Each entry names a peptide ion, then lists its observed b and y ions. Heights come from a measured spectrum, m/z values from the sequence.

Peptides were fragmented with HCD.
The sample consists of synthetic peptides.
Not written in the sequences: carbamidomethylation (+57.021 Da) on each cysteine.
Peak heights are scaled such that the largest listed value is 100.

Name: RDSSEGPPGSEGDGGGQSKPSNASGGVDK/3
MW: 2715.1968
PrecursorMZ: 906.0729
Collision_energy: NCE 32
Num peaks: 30
147.113 14 y1
262.140 24 y2
272.135 5 b2
418.230 5 y4
475.251 14 y5
530.275 5 y11²⁺
562.283 14 y6
575.242 29 b5
632.263 38 b6
723.353 33 y16²⁺
729.316 14 b7
747.363 5 y8
809.377 5 y18²⁺
829.338 5 b18²⁺
883.390 14 b9
931.448 100 y10
970.422 10 b10
1042.978 10 y23²⁺
1059.543 10 y11
1071.488 10 y24²⁺
1099.465 19 b11
1146.575 14 y12
1156.487 5 b12
1178.505 5 b26²⁺
1271.513 33 b13
1285.553 10 b28²⁺
1385.556 5 b15
1442.578 10 b16
1570.636 10 b17
1657.668 5 b18

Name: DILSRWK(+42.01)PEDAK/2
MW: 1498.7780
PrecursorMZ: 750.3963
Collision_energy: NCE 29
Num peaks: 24
147.113 23 y1
218.150 76 y2
229.118 14 b2
333.177 19 y3
342.202 3 b3
462.219 2 y4
471.264 3 b7²⁺
559.272 72 y5
579.799 5 y9²⁺
585.336 9 b5
636.341 16 y10²⁺
677.344 2 b11²⁺
692.883 36 y11²⁺
729.378 8 y6
771.415 8 b6
915.457 6 y7
941.520 100 b7
1038.573 2 b8
1071.558 2 y8
1158.590 9 y9
1167.616 22 b9
1271.674 7 y10
1282.643 99 b10
1353.680 25 b11

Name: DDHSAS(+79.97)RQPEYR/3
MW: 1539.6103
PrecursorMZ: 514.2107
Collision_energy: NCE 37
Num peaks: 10
175.119 40 y1
231.061 4 b2
282.642 11 y4²⁺
338.182 100 y2
368.120 33 b3
424.722 6 y6²⁺
455.152 6 b4
467.225 10 y3
564.278 72 y4
692.336 24 y5

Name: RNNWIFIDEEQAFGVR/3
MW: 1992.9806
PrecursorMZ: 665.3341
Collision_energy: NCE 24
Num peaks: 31
175.119 22 y1
274.187 3 y2
286.140 13 b4²⁺
331.209 44 y3
342.682 13 b5²⁺
385.194 3 b3
416.217 17 b6²⁺
472.759 9 b7²⁺
478.277 52 y4
525.746 3 y9²⁺
530.272 4 b8²⁺
549.314 42 y5
571.274 36 b4
582.288 8 y10²⁺
594.793 3 b9²⁺
655.822 8 y11²⁺
659.315 16 b10²⁺
677.373 52 y6
684.358 100 b5
723.344 7 b11²⁺
758.863 19 b12²⁺
806.416 36 y7
831.426 81 b6
935.458 23 y8
944.510 38 b7
1050.485 62 y9
1059.537 18 b8
1163.569 17 y10
1188.580 9 b9
1310.638 17 y11
1317.622 9 b10

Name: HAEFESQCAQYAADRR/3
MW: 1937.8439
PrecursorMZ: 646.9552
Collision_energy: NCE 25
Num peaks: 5
166.114 75 y2²⁺
209.103 50 b2
801.360 25 y13²⁺
865.881 100 y14²⁺
901.400 75 y15²⁺

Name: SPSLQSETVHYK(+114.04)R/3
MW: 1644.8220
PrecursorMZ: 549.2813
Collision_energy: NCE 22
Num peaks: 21
175.119 2 y1
185.092 21 b2
272.124 7 b3
359.193 6 y4²⁺
385.208 6 b4
417.257 3 y2
459.251 5 y6²⁺
513.267 6 b5
523.773 3 y7²⁺
533.762 4 b10²⁺
567.289 31 y8²⁺
580.320 9 y3
631.318 56 y9²⁺
687.860 28 y10²⁺
717.379 7 y4
729.341 1 b7
731.376 100 y11²⁺
736.362 2 b12²⁺
779.902 4 y12²⁺
917.495 2 y6
1133.570 1 y8

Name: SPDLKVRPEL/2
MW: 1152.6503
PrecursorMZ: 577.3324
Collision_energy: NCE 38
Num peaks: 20
132.102 4 y1
185.092 28 b2
300.119 78 b3
358.197 14 y3
371.235 10 y6²⁺
398.737 2 b7²⁺
413.203 7 b4
427.777 11 y7²⁺
485.290 9 y8²⁺
511.785 3 b9²⁺
514.298 25 y4
533.816 22 y9²⁺
541.298 2 b5
613.367 84 y5
640.366 3 b6
741.462 100 y6
796.468 5 b7
854.546 72 y7
969.573 69 y8
1066.625 4 y9

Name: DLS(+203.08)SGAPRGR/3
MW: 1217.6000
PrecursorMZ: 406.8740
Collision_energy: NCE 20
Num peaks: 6
229.118 18 b2
232.140 2 y2
307.180 5 y6²⁺
350.696 2 y7²⁺
485.294 3 y4
495.752 100 y8²⁺

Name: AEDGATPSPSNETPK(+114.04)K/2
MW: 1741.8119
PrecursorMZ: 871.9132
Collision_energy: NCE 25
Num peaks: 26
147.113 2 y1
201.087 2 b2
316.114 2 b3
373.135 2 b4
444.173 9 b5
486.303 19 y3
507.764 2 y8²⁺
545.220 28 b6
587.351 5 y4
599.807 15 y10²⁺
650.331 20 y11²⁺
685.849 1 y12²⁺
714.360 7 y13²⁺
716.394 1 y5
729.305 5 b8
771.873 9 y14²⁺
830.437 1 y6
917.469 1 y7
1014.521 19 y8
1101.553 5 y9
1198.606 100 y10
1257.523 6 b13
1299.654 15 y11
1370.691 2 y12
1542.739 1 y14
1596.714 1 b15

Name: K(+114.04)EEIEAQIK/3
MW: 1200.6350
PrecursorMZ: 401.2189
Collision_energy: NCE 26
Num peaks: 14
147.113 13 y1
230.150 2 y4²⁺
251.119 2 b3²⁺
260.197 17 y2
351.213 5 y6²⁺
372.188 23 b2
388.255 8 y3
459.293 59 y4
501.230 83 b3
588.335 100 y5
614.314 18 b4
701.419 22 y6
743.357 3 b5
830.462 6 y7

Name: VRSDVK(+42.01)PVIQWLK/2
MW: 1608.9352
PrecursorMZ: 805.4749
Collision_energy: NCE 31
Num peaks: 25
147.113 29 y1
260.197 29 y2
364.208 11 b6²⁺
412.735 11 b7²⁺
446.276 31 y3
458.236 26 b4
462.269 29 b8²⁺
518.811 23 b9²⁺
527.326 2 y8²⁺
557.304 24 b5
574.335 23 y4
582.840 19 b10²⁺
675.880 27 b11²⁺
687.419 11 y5
727.410 70 b6
732.422 9 b12²⁺
883.540 28 y7
923.531 45 b8
1036.615 56 b9
1053.646 15 y8
1152.714 10 y9
1164.674 100 b10
1350.753 33 b11
1354.773 3 y11
1463.837 21 b12

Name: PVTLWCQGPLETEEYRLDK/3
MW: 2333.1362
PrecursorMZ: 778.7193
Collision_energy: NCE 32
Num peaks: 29
147.113 50 y1
197.128 100 b2
262.140 11 y2
298.176 80 b3
375.224 12 y3
411.260 27 b4
527.264 12 y8²⁺
531.325 14 y4
591.786 6 y9²⁺
597.340 18 b5
648.328 21 y10²⁺
694.388 28 y5
696.854 14 y11²⁺
725.365 24 y12²⁺
757.370 14 b6
789.394 10 y13²⁺
823.431 30 y6
869.409 27 y14²⁺
942.450 28 b8
952.473 29 y7
962.449 29 y15²⁺
1018.991 9 y16²⁺
1053.521 62 y8
1069.515 17 y17²⁺
1182.564 29 y9
1295.648 10 y10
1392.701 26 y11
1449.722 32 y12
1577.781 7 y13

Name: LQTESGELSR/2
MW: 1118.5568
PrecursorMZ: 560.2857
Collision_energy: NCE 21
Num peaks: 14
175.119 1 y1
242.150 78 b2
262.151 3 y2
343.198 9 b3
375.235 3 y3
439.714 2 y8²⁺
472.240 4 b4
503.744 12 y9²⁺
559.272 2 b5
561.299 9 y5
648.331 16 y6
777.374 14 y7
878.421 100 y8
1006.480 1 y9